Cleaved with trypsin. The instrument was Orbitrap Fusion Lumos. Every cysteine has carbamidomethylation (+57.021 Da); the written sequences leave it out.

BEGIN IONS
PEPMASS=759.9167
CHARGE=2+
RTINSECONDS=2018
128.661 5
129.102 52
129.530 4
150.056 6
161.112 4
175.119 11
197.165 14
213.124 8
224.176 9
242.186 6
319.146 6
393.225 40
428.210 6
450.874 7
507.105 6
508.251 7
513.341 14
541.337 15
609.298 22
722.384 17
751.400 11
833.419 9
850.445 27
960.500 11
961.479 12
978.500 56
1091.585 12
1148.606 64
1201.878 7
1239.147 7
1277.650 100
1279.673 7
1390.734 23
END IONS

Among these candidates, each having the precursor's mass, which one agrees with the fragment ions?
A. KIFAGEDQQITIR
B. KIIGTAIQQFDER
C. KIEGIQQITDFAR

C, which is KIEGIQQITDFAR. b and y ions matched: 4 for A, 5 for B and 13 for C.

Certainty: confident
Annotated peaks: 1277.650 [y11]; 1148.606 [y10]; 978.500 [y8]; 393.225 [y3]; 850.445 [y7]; 1390.734 [y12]; 609.298 [y5]; 722.384 [y6]; 541.337 [b5]; 513.341 [a5]; 961.479 [y8-NH3]; 1091.585 [y9]; 751.400 [parent-NH3^2+]; 175.119 [y1]; 224.176 [b2-H2O]; 833.419 [y7-NH3]; 508.251 [y4]; 242.186 [b2]